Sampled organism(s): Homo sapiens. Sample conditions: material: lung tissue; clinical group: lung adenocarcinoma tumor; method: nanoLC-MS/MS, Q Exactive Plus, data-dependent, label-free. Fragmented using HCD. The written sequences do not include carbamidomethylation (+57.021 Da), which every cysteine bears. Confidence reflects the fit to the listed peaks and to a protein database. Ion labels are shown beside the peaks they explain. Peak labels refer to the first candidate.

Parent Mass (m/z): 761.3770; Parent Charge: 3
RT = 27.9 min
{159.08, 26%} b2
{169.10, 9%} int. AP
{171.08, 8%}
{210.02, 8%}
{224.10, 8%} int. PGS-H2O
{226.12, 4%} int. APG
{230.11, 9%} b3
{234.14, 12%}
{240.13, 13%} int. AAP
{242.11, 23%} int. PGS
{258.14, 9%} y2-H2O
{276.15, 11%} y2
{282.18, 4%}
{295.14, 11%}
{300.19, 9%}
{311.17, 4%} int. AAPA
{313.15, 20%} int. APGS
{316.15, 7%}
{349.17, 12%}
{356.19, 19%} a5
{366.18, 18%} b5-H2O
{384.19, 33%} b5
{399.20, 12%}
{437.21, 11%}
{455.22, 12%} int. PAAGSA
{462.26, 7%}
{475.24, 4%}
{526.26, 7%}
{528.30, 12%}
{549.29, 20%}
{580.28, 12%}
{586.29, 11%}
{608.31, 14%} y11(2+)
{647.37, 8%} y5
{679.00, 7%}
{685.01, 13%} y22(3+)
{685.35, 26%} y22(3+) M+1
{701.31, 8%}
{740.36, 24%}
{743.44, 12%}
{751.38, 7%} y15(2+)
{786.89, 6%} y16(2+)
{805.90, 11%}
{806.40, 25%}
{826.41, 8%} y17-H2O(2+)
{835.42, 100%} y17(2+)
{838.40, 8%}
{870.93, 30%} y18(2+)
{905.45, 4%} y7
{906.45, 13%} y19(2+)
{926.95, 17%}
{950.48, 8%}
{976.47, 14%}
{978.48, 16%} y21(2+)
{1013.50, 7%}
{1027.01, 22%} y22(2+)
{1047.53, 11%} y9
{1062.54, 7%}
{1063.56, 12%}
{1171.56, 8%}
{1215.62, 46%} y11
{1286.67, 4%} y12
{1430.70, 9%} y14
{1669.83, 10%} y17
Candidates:
- SAAPGSAAPAAGSAPAAAEEKKDEK (prob. 99%)
Chemical formula: C95H156N28O37
Monoisotopic mass: 2281.1186 Da
Mass error: -4.1 ppm
Intensity explained: 63%
Taxon: Homo sapiens
Observed mass: 2281.109 Da